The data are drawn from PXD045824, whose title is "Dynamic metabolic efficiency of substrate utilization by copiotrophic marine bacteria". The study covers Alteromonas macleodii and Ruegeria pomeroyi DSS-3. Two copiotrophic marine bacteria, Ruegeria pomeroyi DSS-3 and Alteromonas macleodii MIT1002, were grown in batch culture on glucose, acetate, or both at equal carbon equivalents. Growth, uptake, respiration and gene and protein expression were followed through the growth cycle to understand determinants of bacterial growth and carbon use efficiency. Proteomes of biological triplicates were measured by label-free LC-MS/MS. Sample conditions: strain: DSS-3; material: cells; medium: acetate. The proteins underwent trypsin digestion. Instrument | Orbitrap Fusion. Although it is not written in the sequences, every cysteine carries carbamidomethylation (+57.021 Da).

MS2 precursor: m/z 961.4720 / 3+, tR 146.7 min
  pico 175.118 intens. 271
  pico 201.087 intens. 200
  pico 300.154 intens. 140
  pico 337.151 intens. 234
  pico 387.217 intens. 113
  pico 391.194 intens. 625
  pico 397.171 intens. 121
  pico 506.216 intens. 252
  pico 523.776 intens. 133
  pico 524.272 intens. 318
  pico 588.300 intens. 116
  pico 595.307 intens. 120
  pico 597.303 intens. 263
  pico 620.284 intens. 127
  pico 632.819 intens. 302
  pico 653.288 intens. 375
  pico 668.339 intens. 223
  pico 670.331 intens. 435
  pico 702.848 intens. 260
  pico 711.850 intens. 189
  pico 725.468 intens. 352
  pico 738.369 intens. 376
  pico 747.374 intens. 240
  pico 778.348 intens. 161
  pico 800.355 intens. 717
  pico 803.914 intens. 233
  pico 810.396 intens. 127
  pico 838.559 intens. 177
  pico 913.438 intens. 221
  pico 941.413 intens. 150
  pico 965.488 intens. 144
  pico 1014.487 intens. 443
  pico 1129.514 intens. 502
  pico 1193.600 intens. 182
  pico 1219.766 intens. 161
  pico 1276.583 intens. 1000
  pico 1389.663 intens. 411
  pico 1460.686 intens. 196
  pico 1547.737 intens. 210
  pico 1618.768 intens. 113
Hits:
#1 VMRPGEPPTVEAASALFDTLFFDSER - near certain
Chemical formula: C129H196N32O41S
Precursor mass error: -0.5 ppm
Intensity explained: 83%
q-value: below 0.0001
Protein match: DNA-directed RNA polymerase subunit beta (rpoB, Q5LMQ5)
Species: Ruegeria pomeroyi
Annotated peaks: y10 at 1276.583, y6 at 800.355, y3 at 391.194, y9 at 1129.514, y8 at 1014.487, b6 at 670.331, y11 at 1389.663, b15-H2O 2+ at 738.369, y5 at 653.288, PPTVE internal at 524.272, b12 2+ at 632.819, y1 at 175.118, b11 2+ at 597.303, b14-H2O 2+ at 702.848, y4 at 506.216, b15 2+ at 747.374, b16 2+ at 803.914, b13 2+ at 668.339, y7 at 913.438, y13 at 1547.737, EA internal at 201.087, b14 2+ at 711.850, b11 at 1193.600, b9 at 965.488, VEA internal at 300.154, b10-H2O 2+ at 523.776, PPTVEA internal at 595.307, b11-H2O 2+ at 588.300, y14 at 1618.768, b3 at 387.217